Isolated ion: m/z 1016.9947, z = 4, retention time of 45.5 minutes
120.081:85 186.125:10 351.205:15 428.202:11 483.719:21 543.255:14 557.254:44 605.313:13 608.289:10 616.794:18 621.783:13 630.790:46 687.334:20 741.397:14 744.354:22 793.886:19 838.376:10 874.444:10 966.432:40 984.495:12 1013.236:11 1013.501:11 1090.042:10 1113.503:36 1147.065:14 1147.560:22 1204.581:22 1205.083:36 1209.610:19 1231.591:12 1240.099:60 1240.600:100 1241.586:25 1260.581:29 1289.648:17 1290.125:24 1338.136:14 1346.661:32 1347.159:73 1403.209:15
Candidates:
1. TGDPHSATAQFFINVADNGFLDHTGKNPQGWGYAVFGK 0.90
PTMs: none
Formula: C185H262N50O55
Precursor error: +6.3 ppm
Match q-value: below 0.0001
Neutral mass: 4063.950 Da
Marked peaks:
y23(2+) 13C: 1240.600
immonium F: 120.081
y25(2+) 13C: 1347.159
y23(2+): 1240.099
b12(2+): 630.790
b11(2+): 557.254
b10: 966.432
b11: 1113.503
y22(2+) 13C: 1205.083
y25(2+): 1346.661
b12: 1260.581
y21(2+) 13C: 1147.560
y22(2+): 1204.581
b14(2+): 744.354
b10(2+): 483.719
b13(2+): 687.334
b15(2+): 793.886
y11: 1209.610
y24(2+): 1289.648
y26(2+): 1403.209
y3: 351.205
y7: 741.397
y25-NH3(2+): 1338.136
y21(2+): 1147.065
y11(2+): 605.313
b12-H2O(2+): 621.783
y9: 984.495
y23-NH3(2+): 1231.591
y2-H2O: 186.125
y20(2+): 1090.042
b9: 838.376

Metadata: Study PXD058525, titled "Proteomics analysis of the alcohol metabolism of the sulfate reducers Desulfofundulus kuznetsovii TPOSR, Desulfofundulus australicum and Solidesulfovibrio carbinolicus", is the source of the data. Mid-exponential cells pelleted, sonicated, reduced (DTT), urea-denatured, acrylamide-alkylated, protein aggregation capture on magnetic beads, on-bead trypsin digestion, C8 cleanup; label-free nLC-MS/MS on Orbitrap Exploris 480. The sample: material: cells; genotype: wild type; treatment: electron donor: methanol; dose: 20 mM; medium: sulfate basal medium with cobalt and vitamin B12; time: mid-exponential phase. Enzyme used for proteolysis: trypsin. Tandem mass spectra were obtained on Orbitrap Exploris 480 by means of HCD fragmentation.